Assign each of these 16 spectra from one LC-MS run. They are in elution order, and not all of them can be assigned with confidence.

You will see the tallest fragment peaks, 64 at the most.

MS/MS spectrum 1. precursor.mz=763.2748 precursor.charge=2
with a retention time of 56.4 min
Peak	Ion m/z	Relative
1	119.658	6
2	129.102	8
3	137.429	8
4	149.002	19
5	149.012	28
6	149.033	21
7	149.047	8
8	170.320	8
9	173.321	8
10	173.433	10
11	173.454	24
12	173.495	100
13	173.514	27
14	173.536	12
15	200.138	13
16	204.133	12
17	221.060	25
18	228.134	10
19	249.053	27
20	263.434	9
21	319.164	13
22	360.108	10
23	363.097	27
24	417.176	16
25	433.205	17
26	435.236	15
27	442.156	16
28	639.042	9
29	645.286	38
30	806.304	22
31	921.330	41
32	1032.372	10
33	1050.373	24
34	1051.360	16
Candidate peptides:
* SC[Carboxymethyl]NLEDC[Carboxymethyl]PDNN[Deamidated]GK - strong, 95%
Molecular formula: C57H88N16O29S2; Mass error: +0.4 ppm; Intensity explained: 43%; Organism: Homo sapiens; Precursor neutral mass: 1524.535 Da; Stretches of unproven order: S1-C2, P8-D9, G12-K13
Matched peaks: 129.102 is y1-H2O | 204.133 is y2 | 221.060 is a2 | 249.053 is b2 | 319.164 is y3 | 363.097 is b3 | 433.205 is y4 | 442.156 is PDNN[Deamidated] internal | 645.286 is y6 | 806.304 is y7 | 921.330 is y8 | 1032.372 is y9-H2O | 1050.373 is y9

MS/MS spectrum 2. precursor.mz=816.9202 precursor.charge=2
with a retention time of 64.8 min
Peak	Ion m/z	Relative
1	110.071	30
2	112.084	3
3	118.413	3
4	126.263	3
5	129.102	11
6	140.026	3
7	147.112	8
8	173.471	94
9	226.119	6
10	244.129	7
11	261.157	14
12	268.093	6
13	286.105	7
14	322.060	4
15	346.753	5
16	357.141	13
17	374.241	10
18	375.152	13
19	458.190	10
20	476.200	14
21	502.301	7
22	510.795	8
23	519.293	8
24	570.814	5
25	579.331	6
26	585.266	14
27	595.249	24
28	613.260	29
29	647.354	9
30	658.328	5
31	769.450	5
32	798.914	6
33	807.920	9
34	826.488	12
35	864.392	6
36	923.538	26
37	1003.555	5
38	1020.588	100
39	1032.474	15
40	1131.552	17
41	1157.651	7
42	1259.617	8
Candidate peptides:
* [Formyl]-SSTATHPPGPAVQLNK - moderate, 75%
* SS[Formyl]TATHPPGPAVQLNK - very weak, 5%
* S[Formyl]STATHPPGPAVQLNK - very weak, 5%
Organism: Homo sapiens; Precursor neutral mass: 1631.826 Da
Matched peaks (best match): 110.071 is Imm-H | 129.102 is y1-H2O | 147.112 is y1 | 226.119 is GPA internal | 244.129 is y2-NH3 | 261.157 is y2 | 286.105 is b3-H2O | 357.141 is b4-H2O | 374.241 is y3 | 375.152 is b4 | 458.190 is b5-H2O | 476.200 is b5 | 502.301 is y4 | 510.795 is y10^2 | 519.293 is PPGPAV internal | 570.814 is y11-NH3^2 | 579.331 is y11^2 | 585.266 is a6 | 595.249 is b6-H2O | 613.260 is b6 | 769.450 is y7 | 807.920 is precursor-H2O^2 | 826.488 is y8 | 864.392 is b9 | 923.538 is y9 | 1003.555 is y10-NH3 | 1020.588 is y10 | 1032.474 is b11 | 1131.552 is b12 | 1157.651 is y11 | 1259.617 is b13

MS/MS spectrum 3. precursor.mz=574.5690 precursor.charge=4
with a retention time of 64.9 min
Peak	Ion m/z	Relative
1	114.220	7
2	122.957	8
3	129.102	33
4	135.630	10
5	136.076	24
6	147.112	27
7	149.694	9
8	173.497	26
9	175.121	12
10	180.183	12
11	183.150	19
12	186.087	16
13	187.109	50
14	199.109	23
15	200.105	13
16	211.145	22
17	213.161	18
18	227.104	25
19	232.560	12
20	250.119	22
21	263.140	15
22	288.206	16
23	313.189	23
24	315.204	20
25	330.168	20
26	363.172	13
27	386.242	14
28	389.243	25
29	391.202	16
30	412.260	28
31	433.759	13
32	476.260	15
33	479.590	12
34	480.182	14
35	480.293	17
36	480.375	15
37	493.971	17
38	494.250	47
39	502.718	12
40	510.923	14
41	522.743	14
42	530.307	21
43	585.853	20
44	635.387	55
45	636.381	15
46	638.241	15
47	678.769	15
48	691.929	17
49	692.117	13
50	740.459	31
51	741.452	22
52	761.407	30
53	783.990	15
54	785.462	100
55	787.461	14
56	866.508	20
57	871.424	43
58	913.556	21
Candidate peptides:
* TPTSSPASSPLVAK[Carboxymethyl]KPLTTTPR - very weak, 35%
Precursor neutral mass: 2294.247 Da
Matched peaks: 175.121 is y1 | 199.109 is b2 | 386.242 is AK[Carboxymethyl]K internal | 412.260 is K[Carboxymethyl]KP internal | 493.971 is y13^3 | 585.853 is y10^2 | 635.387 is y11^2 | 691.929 is y12^2 | 740.459 is y13^2 | 785.462 is y7 | 913.556 is y8

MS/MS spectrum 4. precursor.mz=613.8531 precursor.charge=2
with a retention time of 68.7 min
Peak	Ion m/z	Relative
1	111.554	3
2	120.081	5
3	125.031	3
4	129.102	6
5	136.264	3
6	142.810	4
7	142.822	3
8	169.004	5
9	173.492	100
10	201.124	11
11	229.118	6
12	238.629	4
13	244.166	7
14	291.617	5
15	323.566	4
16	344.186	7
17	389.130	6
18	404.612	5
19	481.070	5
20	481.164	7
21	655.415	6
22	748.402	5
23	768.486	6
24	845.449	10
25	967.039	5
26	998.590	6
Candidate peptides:
* EVTEIVKPSPK - moderate, 80%
Precursor neutral mass: 1225.692 Da
Matched peaks: 129.102 is y1-H2O | 201.124 is a2 | 229.118 is b2 | 244.166 is y2 | 655.415 is y6 | 998.590 is y9

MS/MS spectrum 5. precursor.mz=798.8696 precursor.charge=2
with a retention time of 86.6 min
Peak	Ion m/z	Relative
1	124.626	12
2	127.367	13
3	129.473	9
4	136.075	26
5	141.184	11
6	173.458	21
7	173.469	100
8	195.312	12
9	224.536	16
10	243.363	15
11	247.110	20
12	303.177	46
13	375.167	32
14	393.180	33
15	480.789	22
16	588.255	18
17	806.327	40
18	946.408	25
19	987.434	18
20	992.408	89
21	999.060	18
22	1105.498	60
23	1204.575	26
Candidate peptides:
* YTQVLWS[Formyl]GSEDQR - very weak, 20%
* YTQVLWSGS[Formyl]EDQR - very weak, 20%
Precursor neutral mass: 1595.725 Da
Matched peaks (best match): 136.075 is Imm-Y | 247.110 is b2-H2O | 303.177 is y2 | 375.167 is b3-H2O | 393.180 is b3 | 806.327 is y7 | 992.408 is y8 | 1105.498 is y9 | 1204.575 is y10

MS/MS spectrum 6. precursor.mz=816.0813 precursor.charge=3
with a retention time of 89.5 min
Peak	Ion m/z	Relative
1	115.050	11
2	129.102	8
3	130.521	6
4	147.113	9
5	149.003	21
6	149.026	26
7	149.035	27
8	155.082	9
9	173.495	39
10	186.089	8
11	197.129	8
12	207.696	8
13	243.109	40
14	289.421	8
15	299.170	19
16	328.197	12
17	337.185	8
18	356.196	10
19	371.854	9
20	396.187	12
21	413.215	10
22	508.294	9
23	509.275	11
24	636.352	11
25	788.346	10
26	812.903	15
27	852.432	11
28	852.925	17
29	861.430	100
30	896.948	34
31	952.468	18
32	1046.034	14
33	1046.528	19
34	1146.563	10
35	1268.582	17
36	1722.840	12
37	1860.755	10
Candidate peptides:
* GGQIGLQAPGLSVSGPQGHLESGS[Formyl]GK - very weak, 10%
* GGQIGLQAPGLSVS[Formyl]GPQGHLESGSGK - very weak, 10%
* GGQIGLQAPGLSVSGPQGHLES[Formyl]GSGK - very weak, 10%
Precursor neutral mass: 2445.222 Da
Matched peaks (best match): 115.050 is b2 | 129.102 is y1-H2O | 147.113 is y1 | 155.082 is PG internal | 186.089 is GQ internal | 243.109 is b3 | 299.170 is GQI internal | 328.197 is a4 | 356.196 is b4 | 396.187 is b5-NH3 | 413.215 is b5 | 508.294 is b6-H2O | 509.275 is b6-NH3 | 636.352 is b7-H2O | 812.903 is y17^2 | 852.432 is y18-H2O^2 | 861.430 is y18^2 | 896.948 is y19^2 | 952.468 is y20-NH3^2 | 1046.034 is y22^2 | 1046.528 is y22^2 M+1 | 1268.582 is y13

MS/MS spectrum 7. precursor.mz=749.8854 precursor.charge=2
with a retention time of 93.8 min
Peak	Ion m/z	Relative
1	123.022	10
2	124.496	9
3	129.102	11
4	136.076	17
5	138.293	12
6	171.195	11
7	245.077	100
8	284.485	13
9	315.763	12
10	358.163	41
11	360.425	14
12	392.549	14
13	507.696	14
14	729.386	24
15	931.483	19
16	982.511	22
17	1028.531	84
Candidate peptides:
* DEILPTTPIS[Formyl]EQK - very weak, 35%
Precursor neutral mass: 1497.756 Da
Matched peaks: 129.102 is y1-H2O | 245.077 is b2 | 358.163 is b3 | 729.386 is y6 | 931.483 is y8 | 1028.531 is y9

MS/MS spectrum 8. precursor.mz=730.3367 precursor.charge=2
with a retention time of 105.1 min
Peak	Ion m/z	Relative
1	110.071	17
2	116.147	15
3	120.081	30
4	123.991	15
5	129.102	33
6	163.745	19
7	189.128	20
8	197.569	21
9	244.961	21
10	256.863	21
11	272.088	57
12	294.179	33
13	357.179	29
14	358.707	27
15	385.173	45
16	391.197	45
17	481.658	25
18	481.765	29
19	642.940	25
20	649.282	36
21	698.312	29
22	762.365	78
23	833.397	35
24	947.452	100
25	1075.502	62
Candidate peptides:
* [Formyl]-QDLQNALEESER - strong, 90%
Molecular formula: C58H94N18O26; Mass error: +0.1 ppm; Intensity explained: 60%; Organism: Homo sapiens; Precursor neutral mass: 1458.659 Da; Stretches of unproven order: Q1-D2, S10-R12
Matched peaks: 272.088 is b2 | 357.179 is a3 | 385.173 is b3 | 391.197 is y3 | 649.282 is y5 | 698.312 is b6 | 762.365 is y6 | 833.397 is y7 | 947.452 is y8 | 1075.502 is y9

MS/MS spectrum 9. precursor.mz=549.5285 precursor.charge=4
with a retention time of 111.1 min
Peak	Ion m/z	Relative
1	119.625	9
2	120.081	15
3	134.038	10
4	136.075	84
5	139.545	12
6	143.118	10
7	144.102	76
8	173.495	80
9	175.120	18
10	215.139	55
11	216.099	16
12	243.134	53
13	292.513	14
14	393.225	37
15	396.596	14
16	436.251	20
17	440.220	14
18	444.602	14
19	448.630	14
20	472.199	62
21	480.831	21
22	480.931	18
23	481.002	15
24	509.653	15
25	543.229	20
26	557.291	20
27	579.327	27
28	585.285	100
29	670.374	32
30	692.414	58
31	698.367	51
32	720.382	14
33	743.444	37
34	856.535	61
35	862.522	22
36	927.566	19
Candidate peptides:
* RGPC[Carboxymethyl]IIYNEDNGIIK[Carboxymethyl]AFR - weak, 40%
Precursor neutral mass: 2194.085 Da
Matched peaks: 120.081 is Imm-F | 136.075 is Imm-Y | 175.120 is y1 | 393.225 is y3 | 472.199 is b4 | 557.291 is a5 | 579.327 is y4 | 585.285 is b5 | 670.374 is a6 | 692.414 is y5 | 698.367 is b6 | 862.522 is y7

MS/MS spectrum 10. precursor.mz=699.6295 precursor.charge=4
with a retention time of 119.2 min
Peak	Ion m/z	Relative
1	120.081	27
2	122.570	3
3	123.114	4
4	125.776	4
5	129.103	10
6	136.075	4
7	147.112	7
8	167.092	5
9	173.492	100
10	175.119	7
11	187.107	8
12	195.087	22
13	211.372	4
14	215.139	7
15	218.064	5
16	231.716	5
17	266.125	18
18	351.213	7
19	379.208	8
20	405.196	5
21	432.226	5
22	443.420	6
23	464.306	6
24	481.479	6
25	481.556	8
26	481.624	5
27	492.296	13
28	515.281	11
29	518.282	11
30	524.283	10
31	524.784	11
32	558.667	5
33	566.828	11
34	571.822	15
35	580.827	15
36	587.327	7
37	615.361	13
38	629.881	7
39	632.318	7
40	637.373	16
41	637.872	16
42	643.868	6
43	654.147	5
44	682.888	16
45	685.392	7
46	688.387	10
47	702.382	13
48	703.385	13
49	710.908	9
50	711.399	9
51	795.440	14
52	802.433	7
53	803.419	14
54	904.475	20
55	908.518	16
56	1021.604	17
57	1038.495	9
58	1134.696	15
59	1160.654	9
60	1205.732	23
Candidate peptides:
* AIK[Carboxymethyl]GPHLANSILFQSSGLTNGIIEEK - very weak, 35%
Precursor neutral mass: 2794.489 Da
Matched peaks: 120.081 is Imm-F | 129.103 is y1-H2O | 147.112 is y1 | 405.196 is y3 | 515.281 is b10-H2O^2 | 518.282 is y4 | 524.283 is b10^2 | 524.784 is b10^2 M+1 | 571.822 is b11-H2O^2 | 580.827 is b11^2 | 637.373 is b12^2 | 637.872 is b12^2 M+1 | 688.387 is y6 | 702.382 is b13-NH3^2 | 703.385 is b20^3 | 710.908 is b13^2 | 802.433 is y7 | 1160.654 is b11

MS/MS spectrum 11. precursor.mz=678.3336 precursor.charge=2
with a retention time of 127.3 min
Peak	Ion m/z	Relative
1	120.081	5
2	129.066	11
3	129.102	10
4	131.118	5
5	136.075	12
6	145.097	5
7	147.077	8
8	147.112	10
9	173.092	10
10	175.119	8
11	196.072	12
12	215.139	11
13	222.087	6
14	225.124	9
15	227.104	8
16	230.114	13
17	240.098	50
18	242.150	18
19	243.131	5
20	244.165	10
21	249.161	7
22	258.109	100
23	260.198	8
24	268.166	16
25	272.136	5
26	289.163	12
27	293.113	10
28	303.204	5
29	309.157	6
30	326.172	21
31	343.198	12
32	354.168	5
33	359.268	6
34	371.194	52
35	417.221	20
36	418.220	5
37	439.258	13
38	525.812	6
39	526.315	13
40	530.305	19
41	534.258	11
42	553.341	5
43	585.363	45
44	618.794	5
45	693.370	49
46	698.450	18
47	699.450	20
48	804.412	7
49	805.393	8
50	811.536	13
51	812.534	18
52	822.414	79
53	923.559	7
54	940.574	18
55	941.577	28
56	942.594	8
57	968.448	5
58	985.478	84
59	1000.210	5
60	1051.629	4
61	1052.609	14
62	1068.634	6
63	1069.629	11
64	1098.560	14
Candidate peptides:
* [Formyl]-TQLYEYLQNR - strong, 90%
Molecular formula: C60H90N16O20; Mass error: +0.7 ppm; Intensity explained: 56%; Organism: Homo sapiens; Precursor neutral mass: 1354.653 Da; Stretches of unproven order: T1-Q2
Matched peaks: 136.075 is Imm-Y | 175.119 is y1 | 230.114 is a2 | 240.098 is b2-H2O | 242.150 is QL internal | 258.109 is b2 | 272.136 is y2-NH3 | 289.163 is y2 | 293.113 is YE internal | 343.198 is a3 | 354.168 is b3-NH3 | 371.194 is b3 | 417.221 is y3 | 530.305 is y4 | 534.258 is b4 | 693.370 is y5 | 805.393 is y6-NH3 | 822.414 is y6 | 968.448 is y7-NH3 | 985.478 is y7 | 1098.560 is y8

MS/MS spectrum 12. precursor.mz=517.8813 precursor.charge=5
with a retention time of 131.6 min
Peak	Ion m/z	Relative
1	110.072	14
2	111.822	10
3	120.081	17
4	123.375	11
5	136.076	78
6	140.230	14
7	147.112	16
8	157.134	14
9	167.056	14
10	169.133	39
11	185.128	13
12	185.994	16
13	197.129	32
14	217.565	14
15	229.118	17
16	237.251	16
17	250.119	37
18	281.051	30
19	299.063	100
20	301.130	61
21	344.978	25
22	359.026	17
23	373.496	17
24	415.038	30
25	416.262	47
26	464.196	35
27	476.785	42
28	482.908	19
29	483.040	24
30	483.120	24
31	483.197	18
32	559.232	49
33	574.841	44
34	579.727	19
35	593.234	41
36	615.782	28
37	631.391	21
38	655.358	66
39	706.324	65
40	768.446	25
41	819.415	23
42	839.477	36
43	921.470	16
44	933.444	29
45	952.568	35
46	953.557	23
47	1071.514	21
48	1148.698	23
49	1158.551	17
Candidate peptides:
* YHYELLNYIDLPVLAIHGK[Carboxymethyl]QK - moderate, 65%
Precursor neutral mass: 2584.370 Da
Matched peaks: 110.072 is Imm-H | 136.076 is Imm-Y | 147.112 is y1 | 157.134 is LA-CO internal | 169.133 is PV-CO internal | 185.128 is LA internal | 197.129 is PV internal | 229.118 is ID internal | 301.130 is b2 | 464.196 is b3 | 476.785 is y8^2 | 574.841 is y10^2 | 593.234 is b4 | 631.391 is y11^2 | 655.358 is y5 | 706.324 is b5 | 768.446 is y6 | 819.415 is b6 | 839.477 is y7 | 933.444 is b7 | 952.568 is y8 | 1148.698 is y10

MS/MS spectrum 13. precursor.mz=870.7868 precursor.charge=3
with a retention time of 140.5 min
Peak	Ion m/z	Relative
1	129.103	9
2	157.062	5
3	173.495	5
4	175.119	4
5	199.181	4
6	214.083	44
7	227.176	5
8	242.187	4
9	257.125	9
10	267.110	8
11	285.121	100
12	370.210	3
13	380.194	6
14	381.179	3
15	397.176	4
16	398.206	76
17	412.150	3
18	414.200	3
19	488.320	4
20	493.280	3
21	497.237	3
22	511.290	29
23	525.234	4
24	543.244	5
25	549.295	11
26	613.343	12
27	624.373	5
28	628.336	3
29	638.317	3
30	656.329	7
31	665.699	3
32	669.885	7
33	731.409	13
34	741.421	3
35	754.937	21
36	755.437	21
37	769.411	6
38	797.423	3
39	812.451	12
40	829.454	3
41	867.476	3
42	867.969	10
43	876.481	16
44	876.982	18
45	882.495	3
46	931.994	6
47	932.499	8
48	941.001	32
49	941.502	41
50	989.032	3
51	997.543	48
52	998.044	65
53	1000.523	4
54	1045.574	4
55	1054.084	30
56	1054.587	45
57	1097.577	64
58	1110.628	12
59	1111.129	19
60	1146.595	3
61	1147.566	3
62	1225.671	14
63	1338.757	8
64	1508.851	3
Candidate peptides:
* [Acetyl]-QLSREQNARM[Oxidation]LQDGILTNHLSK - very weak, 30%
Precursor neutral mass: 2609.339 Da
Matched peaks: 129.103 is y1-H2O | 549.295 is y10^2 | 628.336 is a5 | 638.317 is b5-H2O | 656.329 is b5 | 669.885 is y12^2 | 812.451 is y7 | 1097.577 is y10 | 1225.671 is y11 | 1338.757 is y12

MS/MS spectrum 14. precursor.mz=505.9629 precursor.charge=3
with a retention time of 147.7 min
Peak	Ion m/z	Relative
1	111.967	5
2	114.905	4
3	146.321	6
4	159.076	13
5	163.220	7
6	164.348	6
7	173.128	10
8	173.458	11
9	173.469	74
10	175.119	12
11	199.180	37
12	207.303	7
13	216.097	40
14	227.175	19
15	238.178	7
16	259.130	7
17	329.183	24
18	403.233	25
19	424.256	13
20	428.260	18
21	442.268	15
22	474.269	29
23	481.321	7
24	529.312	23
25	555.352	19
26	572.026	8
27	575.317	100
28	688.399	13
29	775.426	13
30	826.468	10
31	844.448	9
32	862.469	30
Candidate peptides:
* LISQIVSSITAS[Formyl]LR - strong, 90%
Molecular formula: C66H118N18O22; Mass error: +0.0 ppm; Intensity explained: 64%; Precursor neutral mass: 1514.867 Da; Stretches of unproven order: S3-Q4, S12-L13
Matched peaks: 175.119 is y1 | 199.180 is a2 | 216.097 is SQ internal | 227.175 is b2 | 329.183 is ISQ internal | 403.233 is y3 | 424.256 is b4-H2O | 442.268 is b4 | 474.269 is y4 | 555.352 is b5 | 575.317 is y5 | 688.399 is y6 | 775.426 is y7 | 844.448 is y8-H2O | 862.469 is y8

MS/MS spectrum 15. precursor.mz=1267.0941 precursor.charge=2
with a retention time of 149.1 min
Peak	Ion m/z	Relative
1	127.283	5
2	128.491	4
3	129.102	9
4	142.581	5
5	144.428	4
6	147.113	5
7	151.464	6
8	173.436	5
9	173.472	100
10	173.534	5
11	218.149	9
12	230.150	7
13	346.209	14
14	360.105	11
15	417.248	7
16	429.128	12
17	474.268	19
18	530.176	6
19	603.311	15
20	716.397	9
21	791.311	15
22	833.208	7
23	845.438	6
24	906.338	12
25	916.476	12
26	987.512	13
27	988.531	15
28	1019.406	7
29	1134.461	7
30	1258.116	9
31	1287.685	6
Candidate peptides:
* [Formyl]-SEDSTKDDIDLDALAAEIEGAGAAK - moderate, 80%
* S[Formyl]EDSTKDDIDLDALAAEIEGAGAAK - very weak, 5%
Organism: Homo sapiens; Precursor neutral mass: 2532.174 Da
Matched peaks (best match): 129.102 is y1-H2O | 147.113 is y1 | 218.149 is y2 | 230.150 is TK internal | 346.209 is y4 | 360.105 is b3 | 417.248 is y5 | 429.128 is b4-H2O | 474.268 is y6 | 530.176 is b5-H2O | 603.311 is y7 | 716.397 is y8 | 791.311 is b7 | 845.438 is y9 | 906.338 is b8 | 916.476 is y10 | 987.512 is y11

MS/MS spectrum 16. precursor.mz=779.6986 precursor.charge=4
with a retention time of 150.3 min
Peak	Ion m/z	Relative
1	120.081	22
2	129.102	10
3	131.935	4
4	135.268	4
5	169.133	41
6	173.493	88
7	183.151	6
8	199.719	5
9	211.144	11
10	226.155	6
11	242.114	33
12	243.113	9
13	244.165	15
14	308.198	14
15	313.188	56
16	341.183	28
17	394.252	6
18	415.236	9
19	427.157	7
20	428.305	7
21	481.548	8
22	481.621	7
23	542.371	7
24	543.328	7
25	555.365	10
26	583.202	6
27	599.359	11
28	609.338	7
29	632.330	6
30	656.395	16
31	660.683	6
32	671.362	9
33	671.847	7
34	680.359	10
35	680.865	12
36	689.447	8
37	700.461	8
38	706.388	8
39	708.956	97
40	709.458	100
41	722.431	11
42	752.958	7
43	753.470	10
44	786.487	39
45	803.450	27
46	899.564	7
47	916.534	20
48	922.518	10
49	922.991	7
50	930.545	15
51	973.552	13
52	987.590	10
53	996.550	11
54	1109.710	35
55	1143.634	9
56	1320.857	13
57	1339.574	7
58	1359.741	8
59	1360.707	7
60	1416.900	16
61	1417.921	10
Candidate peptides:
* SGPVPPPPPLGFLGGQNSPPLPILPFGLKPK - strong, 90%
Molecular formula: C151H235N35O36; Mass error: +0.6 ppm; Intensity explained: 56%; Organism: Homo sapiens; Precursor neutral mass: 3114.765 Da; Termini: one end was not made by the enzyme; Stretches of unproven order: S1-P3, P8-G11, G14-S18, P19-L21, P22-I23, G27-K29, P30-K31
Matched peaks: 120.081 is Imm-F | 129.102 is y1-H2O | 226.155 is y2-H2O | 242.114 is b3 | 244.165 is y2 | 308.198 is PPL internal | 313.188 is a4 | 341.183 is b4 | 415.236 is PLGF internal | 542.371 is y5 | 543.328 is PFGLK internal | 555.365 is y10^2 | 599.359 is PPPPPL internal | 609.338 is PPPLGF internal | 632.330 is b7 | 689.447 is y6 | 708.956 is y13^2 | 709.458 is y13^2 M+1 | 786.487 is y7 | 899.564 is y8 | 930.545 is y18^2 | 996.550 is b11 | 1109.710 is y10 | 1143.634 is b12 | 1416.900 is y13

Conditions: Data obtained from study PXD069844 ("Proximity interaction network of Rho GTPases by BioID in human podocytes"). The sample analysed here came from Homo sapiens. Doxycycline-induced BirA-Rho GTPase, 50 uM biotin 16 h, RIPA lysis, streptavidin pulldown, gel stacking band, trypsin digestion, nanoLC 3 h gradient, Orbitrap Fusion HCD, Mascot search. Conditions of this sample: material: immortalized podocytes, streptavidin pulldown. Proteolysis was carried out with trypsin. What were the spectra measured on? Orbitrap Fusion.